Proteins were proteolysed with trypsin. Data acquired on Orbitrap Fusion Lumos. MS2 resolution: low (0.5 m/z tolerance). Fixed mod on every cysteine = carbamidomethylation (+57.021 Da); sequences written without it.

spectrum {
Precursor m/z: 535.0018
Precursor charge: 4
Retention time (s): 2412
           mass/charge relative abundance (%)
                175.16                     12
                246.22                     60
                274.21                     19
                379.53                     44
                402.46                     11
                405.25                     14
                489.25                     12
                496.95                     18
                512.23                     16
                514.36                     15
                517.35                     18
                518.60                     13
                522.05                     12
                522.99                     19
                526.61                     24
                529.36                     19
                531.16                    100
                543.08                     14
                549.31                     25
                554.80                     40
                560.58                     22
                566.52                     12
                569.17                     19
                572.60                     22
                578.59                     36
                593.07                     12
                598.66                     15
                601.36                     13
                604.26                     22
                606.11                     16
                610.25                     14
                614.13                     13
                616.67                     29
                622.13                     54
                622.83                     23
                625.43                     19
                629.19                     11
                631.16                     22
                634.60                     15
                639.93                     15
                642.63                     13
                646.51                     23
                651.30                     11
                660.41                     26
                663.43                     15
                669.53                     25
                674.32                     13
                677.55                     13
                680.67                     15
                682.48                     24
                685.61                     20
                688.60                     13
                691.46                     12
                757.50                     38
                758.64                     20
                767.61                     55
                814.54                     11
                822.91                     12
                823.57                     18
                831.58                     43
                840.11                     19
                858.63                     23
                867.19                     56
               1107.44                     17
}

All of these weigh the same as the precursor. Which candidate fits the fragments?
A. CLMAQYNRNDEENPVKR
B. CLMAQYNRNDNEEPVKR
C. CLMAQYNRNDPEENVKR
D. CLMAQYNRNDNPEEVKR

D

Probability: 99%
Explained peaks: 175.16 (y1) | 246.22 (a2) | 274.21 (b2) | 379.53 (y6(2+)) | 402.46 (y3) | 405.25 (b3) | 514.36 (y4-17) | 554.80 (y13(3+)) | 578.59 (y14(3+)) | 604.26 (b5) | 622.13 (y15(3+)) | 629.19 (y10(2+)) | 660.41 (y5) | 757.50 (y6) | 758.64 (y6+i) | 767.61 (y12(2+)) | 831.58 (y13(2+)) | 867.19 (y14(2+))